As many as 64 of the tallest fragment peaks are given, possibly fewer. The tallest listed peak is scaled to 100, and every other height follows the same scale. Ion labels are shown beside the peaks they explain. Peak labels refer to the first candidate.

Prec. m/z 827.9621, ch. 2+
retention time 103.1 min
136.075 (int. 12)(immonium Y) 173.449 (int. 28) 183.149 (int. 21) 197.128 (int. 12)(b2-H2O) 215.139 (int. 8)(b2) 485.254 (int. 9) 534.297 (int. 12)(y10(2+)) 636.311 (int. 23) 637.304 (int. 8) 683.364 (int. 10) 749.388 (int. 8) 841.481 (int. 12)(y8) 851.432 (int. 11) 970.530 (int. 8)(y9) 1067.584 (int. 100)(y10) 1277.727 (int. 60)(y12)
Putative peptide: ITYPLPESLVGNPVR [good]
Modified residues: none; Chemical formula: C76H123N19O22; Precursor mass error: +0.4 ppm; Explained intensity: 65%; Species: Homo sapiens; Neutral mass: 1653.910 Da; Residues the ladder does not order: I1-T2, P4-L5, S8-R15

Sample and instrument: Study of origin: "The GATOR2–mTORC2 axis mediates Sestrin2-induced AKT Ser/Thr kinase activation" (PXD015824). organism=Homo sapiens. Sample conditions: strain: HepG2; material: cell lysate; extract: anti-Flag pull-down; time: 24 h after adenovirus. The digestion used trypsin. Measured on Orbitrap Fusion (HCD).